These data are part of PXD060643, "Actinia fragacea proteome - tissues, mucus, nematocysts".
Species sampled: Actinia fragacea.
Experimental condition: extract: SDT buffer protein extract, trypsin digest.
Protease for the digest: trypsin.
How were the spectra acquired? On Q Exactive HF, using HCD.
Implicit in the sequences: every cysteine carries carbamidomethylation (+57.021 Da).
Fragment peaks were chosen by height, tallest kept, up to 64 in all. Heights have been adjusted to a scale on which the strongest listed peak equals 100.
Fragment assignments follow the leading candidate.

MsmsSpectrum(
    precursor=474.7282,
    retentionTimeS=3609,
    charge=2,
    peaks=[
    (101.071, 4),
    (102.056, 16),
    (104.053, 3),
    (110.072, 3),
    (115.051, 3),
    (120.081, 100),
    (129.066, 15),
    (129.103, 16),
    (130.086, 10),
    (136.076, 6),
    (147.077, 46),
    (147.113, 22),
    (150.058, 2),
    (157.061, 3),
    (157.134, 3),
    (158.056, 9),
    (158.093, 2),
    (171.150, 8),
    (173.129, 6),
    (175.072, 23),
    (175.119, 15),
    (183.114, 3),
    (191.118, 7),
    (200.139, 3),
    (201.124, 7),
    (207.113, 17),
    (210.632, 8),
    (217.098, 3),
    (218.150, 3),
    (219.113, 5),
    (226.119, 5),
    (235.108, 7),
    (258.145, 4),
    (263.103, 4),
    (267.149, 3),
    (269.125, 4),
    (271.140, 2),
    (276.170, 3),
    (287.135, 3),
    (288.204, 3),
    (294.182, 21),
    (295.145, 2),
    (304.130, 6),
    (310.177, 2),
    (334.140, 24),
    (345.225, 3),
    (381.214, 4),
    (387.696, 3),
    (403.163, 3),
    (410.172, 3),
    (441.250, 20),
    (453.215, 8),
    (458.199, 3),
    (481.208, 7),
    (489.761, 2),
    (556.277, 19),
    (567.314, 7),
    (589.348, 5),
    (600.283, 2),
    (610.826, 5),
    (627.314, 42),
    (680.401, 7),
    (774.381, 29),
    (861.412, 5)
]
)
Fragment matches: 120.081 is F immonium, 129.103 is y1-H2O, 130.086 is y1-NH3, 147.077 is a2, 147.113 is y1, 157.061 is b2-H2O, 175.072 is b2, 191.118 is internal FA-CO, 207.113 is internal SF-CO, 217.098 is internal SF-H2O, 219.113 is internal FA, 235.108 is internal SF, 263.103 is internal DF, 267.149 is internal FF-CO, 276.170 is y2-H2O, 294.182 is y2, 295.145 is internal FF, 304.130 is b3-H2O, 334.140 is internal FAD, 387.696 is y6 2+, 410.172 is internal DFF, 441.250 is y3, 481.208 is internal FADF, 556.277 is y4, 627.314 is y5, 774.381 is y6, 861.412 is y7
Likeliest peptide: SSFADFFK (0.99)
Calculated mass: 947.4389 Da
Error: +3.1 ppm
Bond coverage: 7 of 7
Protein match: Serine/threonine-protein kinase TBK1-like (LOC116301657, A0A6P8IIH9)
Position in protein: 757-764
Order taken from the database: none